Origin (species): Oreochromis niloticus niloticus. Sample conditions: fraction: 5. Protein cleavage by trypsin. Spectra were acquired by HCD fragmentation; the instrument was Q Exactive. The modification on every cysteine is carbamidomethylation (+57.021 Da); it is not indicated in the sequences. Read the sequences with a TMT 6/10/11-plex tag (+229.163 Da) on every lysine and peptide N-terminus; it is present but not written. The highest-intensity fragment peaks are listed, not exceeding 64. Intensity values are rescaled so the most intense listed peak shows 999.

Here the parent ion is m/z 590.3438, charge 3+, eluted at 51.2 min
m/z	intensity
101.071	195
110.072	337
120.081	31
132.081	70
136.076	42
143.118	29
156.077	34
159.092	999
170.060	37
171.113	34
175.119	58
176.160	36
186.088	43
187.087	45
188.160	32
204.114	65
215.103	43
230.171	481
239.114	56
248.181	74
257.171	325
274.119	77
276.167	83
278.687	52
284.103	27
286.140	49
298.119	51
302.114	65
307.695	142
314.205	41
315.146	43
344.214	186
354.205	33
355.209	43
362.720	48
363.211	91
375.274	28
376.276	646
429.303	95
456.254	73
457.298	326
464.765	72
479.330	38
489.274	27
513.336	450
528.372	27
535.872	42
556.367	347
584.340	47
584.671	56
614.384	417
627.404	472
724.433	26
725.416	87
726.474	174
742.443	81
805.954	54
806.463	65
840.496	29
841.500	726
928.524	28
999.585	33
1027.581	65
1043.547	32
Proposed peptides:
- NIVAVDWQTHK: 99%
Modifications: only the fixed ones
Calculated monoisotopic mass: 1768.0037 Da
Explained intensity: 86%
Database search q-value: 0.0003
From protein: Regucalcin (RGN, A0A669EV85)
Organism: Oreochromis niloticus
Neutral mass: 1768.010 Da
Order not fixed by the main ion series: none
Annotated peaks: 159.092 Imm-W, 841.500 b6, 376.276 y1, 230.171 whole tag, 627.404 b4, 513.336 y2, 614.384 y3, 556.367 b3, 110.072 Imm-H, 457.298 b2, 257.171 y2²⁺, 101.071 Imm-Q, 344.214 b1, 726.474 b5, 307.695 y3²⁺, 429.303 a2, 363.211 y4-NH3²⁺, 725.416 y4-NH3, 742.443 y4, 274.119 DW-CO internal, 456.254 y5-NH3²⁺, 464.765 y5²⁺, 1027.581 b7, 302.114 DW internal, 239.114 TH internal, 584.671 p-NH3³⁺, 286.140 AVD internal, 362.720 y4-H2O²⁺, 584.340 p-H2O³⁺, 315.146 WQ internal, 215.103 VD internal, 171.113 VA internal, 999.585 a7, 1043.547 y6, 143.118 VA-CO internal, 928.524 y5, 528.372 a3, 724.433 y4-H2O